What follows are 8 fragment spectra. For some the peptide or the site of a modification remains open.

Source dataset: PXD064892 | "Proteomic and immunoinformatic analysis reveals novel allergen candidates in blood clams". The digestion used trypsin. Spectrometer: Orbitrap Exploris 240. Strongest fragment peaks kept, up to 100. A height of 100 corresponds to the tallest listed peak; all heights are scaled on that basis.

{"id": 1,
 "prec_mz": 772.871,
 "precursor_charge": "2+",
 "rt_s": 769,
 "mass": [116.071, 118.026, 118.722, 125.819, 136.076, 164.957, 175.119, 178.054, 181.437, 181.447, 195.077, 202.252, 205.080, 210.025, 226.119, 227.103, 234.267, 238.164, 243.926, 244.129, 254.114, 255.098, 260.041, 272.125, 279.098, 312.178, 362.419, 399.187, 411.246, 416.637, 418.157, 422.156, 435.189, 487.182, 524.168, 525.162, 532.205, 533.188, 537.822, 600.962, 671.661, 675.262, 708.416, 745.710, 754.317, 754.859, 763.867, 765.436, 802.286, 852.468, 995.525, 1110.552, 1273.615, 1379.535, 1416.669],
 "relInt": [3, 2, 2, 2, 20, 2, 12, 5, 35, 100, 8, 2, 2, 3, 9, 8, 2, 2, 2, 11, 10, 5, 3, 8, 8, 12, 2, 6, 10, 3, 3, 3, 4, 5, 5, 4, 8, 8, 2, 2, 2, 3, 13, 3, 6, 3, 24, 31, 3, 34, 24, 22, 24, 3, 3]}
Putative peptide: QE[Methyl]YDE[Methyl]SGPSIVHR
Confidence: 90%
Not ruled out: none in contention
Calculated monoisotopic mass: 1543.7267 Da; Bond coverage: 10 of 12; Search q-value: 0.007
Assignments:
imm. Y	136.076
y1	175.119
a2	244.129
b2-H2O	254.114
b2-NH3	255.098
b2	272.125
YD internal	279.098
y2	312.178
y3	411.246
b3-NH3	418.157
E[Methyl]YD internal	422.156
b3	435.189
b4-H2O	532.205
b4-NH3	533.188
b5-H2O	675.262
y6	708.416
parent-H2O^2	763.867
y7	765.436
y8	852.468
y9	995.525
y10	1110.552
y11	1273.615
y12	1416.669

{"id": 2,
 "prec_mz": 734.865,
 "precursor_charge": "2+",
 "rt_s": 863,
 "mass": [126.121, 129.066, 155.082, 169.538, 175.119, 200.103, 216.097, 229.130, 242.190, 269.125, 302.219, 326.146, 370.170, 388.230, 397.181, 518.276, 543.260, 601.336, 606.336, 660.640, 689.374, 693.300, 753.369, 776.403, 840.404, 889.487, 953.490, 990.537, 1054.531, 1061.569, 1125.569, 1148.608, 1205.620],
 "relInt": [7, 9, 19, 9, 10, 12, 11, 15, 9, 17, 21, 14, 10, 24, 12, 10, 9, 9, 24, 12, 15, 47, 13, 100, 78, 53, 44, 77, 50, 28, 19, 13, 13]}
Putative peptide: AGAGSATLSM[Oxidation]AFAAAR
Confidence: 80%
Not ruled out: none in contention
Assignments:
b2	129.066
y1	175.119
b3	200.103
AGS internal	216.097
y2-NH3	229.130
b5-H2O	326.146
y4	388.230
b6-H2O	397.181
y5-NH3	518.276
y6	606.336
y7-CH4SO	689.374
y7	753.369
y8-CH4SO	776.403
y8	840.404
y9-CH4SO	889.487
y9	953.490
y10-CH4SO	990.537
y10	1054.531
y11-CH4SO	1061.569
y11	1125.569
y12-CH4SO	1148.608
y13-CH4SO	1205.620

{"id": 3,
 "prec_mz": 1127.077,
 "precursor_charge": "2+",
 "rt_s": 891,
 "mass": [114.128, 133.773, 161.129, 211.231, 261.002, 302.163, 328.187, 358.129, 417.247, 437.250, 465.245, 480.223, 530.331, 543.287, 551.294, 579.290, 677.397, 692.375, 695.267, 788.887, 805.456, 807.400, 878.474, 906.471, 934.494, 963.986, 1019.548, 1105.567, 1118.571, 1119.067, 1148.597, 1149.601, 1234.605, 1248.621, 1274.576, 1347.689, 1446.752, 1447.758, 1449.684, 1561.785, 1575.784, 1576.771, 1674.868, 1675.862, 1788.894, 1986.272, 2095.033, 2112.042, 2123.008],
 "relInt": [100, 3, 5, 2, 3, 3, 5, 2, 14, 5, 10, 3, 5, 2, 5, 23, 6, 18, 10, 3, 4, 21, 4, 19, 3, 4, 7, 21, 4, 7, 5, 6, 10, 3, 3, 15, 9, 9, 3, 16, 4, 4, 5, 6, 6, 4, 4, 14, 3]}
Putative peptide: no reliable match

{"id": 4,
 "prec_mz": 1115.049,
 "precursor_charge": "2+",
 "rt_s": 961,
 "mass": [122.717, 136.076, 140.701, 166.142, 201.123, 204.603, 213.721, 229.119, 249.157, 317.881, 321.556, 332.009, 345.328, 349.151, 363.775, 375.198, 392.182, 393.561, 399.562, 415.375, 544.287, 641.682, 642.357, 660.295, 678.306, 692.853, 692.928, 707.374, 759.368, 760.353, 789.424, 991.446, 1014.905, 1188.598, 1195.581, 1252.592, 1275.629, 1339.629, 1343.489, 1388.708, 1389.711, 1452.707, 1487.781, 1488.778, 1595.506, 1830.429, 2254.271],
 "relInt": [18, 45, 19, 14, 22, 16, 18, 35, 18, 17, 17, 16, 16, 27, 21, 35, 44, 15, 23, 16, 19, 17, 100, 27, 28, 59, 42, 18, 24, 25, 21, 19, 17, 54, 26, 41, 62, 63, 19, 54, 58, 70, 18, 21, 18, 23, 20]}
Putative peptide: no peptide assigned

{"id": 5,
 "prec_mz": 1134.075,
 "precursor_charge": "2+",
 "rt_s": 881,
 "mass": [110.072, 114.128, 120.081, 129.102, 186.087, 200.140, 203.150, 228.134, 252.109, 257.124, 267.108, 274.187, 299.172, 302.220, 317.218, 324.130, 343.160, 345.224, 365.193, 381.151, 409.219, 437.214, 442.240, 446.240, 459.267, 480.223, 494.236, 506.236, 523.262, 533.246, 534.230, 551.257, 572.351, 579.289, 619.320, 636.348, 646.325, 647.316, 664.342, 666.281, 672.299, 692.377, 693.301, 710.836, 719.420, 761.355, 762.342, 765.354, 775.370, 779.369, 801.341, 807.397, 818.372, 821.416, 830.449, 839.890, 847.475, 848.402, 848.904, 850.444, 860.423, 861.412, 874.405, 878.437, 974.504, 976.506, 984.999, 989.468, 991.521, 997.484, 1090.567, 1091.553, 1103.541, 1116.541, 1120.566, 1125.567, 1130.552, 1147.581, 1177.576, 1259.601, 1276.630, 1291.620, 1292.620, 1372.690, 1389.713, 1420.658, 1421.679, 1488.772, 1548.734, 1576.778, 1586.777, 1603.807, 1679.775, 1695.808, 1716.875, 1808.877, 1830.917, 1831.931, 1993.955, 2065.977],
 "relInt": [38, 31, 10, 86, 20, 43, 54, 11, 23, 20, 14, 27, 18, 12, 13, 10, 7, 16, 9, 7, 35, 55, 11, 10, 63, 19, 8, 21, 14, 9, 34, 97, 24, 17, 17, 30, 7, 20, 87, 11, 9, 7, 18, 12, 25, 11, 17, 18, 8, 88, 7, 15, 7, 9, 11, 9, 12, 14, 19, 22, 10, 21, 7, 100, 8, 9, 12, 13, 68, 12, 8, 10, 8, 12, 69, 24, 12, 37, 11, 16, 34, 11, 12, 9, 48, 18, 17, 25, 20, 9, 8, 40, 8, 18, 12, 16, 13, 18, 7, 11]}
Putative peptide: no confident match

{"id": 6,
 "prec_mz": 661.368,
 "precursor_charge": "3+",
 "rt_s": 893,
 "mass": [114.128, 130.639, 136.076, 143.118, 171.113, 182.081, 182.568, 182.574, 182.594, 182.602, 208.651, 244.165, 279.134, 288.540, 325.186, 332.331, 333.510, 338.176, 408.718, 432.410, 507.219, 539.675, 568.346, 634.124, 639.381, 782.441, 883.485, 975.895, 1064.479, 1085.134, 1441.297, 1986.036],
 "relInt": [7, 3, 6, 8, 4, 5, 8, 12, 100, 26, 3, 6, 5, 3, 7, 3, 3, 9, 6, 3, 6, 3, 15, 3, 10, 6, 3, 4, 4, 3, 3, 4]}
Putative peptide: VAPE[Methyl]EHPVLLTE[Methyl]APLNPK
Confidence: 20%
Not ruled out: VAPEE[Methyl]HPVLLTE[Methyl]APLNPK 20%
Assignments (first sequence):
a2	143.118
b2	171.113
y2	244.165
y5	568.346
y6	639.381
y7	782.441
y8	883.485

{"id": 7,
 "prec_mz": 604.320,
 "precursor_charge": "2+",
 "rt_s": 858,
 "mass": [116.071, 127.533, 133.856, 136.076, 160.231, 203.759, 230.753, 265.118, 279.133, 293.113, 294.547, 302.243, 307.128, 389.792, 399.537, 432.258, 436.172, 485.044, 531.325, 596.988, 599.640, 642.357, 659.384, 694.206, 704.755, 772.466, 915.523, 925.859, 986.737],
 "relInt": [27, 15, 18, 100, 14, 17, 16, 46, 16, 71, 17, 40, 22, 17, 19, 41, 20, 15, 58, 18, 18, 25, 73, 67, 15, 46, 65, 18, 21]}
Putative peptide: YEE[Methyl]LQITAGR[Methyl]
Confidence: 40%
Not ruled out: none in contention
Assignments:
imm. Y	136.076
a2	265.118
b2	293.113
b3	436.172
y5	531.325
y6-NH3	642.357
y6	659.384
y7	772.466
y8	915.523

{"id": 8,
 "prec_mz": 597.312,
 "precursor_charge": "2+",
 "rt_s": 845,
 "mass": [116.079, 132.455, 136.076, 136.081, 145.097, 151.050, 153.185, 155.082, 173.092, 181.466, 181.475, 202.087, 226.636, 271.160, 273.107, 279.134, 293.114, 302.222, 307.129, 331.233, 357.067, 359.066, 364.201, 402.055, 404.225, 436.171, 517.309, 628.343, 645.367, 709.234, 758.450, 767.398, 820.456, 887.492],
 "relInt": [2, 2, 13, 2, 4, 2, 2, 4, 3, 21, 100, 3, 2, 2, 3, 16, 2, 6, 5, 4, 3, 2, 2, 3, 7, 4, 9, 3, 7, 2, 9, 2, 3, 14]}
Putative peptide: YE[Methyl]ELQVTAGR[Methyl]
Confidence: 40%
Not ruled out: none in contention
Assignments:
imm. Y	136.076
a2	279.134
b2	307.129
b3	436.171
y5	517.309
y6-NH3	628.343
y6	645.367
y7	758.450
y8	887.492